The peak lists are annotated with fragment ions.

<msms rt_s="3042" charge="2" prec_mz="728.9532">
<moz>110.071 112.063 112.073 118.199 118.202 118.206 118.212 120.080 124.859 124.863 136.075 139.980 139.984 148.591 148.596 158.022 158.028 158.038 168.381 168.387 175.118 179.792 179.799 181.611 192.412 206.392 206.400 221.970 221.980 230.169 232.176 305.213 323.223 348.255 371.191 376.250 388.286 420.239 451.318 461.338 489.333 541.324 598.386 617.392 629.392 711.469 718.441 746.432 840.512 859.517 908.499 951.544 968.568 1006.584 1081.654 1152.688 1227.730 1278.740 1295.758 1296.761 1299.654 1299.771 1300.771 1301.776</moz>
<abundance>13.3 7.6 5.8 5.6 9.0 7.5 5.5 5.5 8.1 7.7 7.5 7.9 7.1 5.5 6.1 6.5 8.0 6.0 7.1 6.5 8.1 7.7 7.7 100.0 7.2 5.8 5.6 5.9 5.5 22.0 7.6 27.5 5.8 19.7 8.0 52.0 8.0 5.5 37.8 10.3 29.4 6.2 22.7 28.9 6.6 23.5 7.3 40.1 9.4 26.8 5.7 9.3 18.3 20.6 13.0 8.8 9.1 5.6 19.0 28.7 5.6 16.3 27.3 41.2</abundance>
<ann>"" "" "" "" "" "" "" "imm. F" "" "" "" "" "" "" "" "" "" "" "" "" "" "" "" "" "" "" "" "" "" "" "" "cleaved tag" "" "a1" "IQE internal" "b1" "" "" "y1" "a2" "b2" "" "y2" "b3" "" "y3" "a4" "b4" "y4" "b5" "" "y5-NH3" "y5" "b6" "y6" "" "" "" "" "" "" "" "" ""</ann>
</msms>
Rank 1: (tmtpro)-AIQELFK(tmtpro), high, 99%
Mods: a TMTpro tag on the N-terminus and a TMTpro tag on K7; Calculated mass: 1455.8946 Da; Precursor mass error: -1.9 ppm; Intensity explained: 44%; Peptide ends: one end was not made by the enzyme

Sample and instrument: Species of origin: Homo sapiens. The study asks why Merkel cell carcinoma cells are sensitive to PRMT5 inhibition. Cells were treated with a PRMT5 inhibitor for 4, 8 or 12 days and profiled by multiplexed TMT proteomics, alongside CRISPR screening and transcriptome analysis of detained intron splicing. Sample conditions: material: Merkel cell carcinoma cells. Cleavage enzyme: trypsin. The instrument in this experiment was Orbitrap Eclipse; ions were fragmented by HCD.